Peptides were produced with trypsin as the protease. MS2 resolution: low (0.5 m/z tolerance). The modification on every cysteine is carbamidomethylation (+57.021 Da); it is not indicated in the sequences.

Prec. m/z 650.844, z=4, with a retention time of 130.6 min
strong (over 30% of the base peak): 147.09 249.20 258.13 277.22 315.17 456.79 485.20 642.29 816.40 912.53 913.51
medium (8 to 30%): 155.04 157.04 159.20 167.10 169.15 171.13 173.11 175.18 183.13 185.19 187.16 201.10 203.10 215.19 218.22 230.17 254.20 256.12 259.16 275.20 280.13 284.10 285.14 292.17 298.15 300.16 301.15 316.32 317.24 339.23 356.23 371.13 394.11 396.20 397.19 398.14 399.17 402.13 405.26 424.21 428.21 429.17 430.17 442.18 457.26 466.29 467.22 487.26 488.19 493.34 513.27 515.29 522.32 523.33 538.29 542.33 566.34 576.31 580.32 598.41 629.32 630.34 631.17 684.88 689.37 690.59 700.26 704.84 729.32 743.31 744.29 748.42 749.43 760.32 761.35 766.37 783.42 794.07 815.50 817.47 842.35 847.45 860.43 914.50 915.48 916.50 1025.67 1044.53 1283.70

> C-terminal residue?
Lysine, K.

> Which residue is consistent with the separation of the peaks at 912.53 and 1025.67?
Gap 113.14: leucine or isoleucine (L/I), residue mass 113.08.

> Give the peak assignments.
y(8) 912.53
y(3) 315.17
a(2) 249.20
y(5)++ 258.13
y(8)++ 456.79
b(2) 277.22
y(1) 147.09
y(11)++ 642.29
b(6) 689.37
y(5) 515.29
y(6) 629.32
b(5) 576.31
y(7) 815.50
immonium W 159.20
y(9) 1025.67
b(7) 760.32
b(7)-NH3 743.31
b(10)-NH3 1044.53
y(4) 428.21
y(2)-NH3 201.10
y(2) 218.22
y(3)-NH3 298.15
b(3) 405.26

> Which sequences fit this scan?
#1 LYQGNLAVTTLGSPCLPWNSLPAK, probability 0.99

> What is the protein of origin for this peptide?
Prothrombin (F2, P19221), residues 222 to 245.

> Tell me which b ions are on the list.
b2, b3, b5, b6 and b7.

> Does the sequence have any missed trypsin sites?
No.

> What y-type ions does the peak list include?
y1, y2, y3, y4, y5, y6, y7, y8, y9 and y11.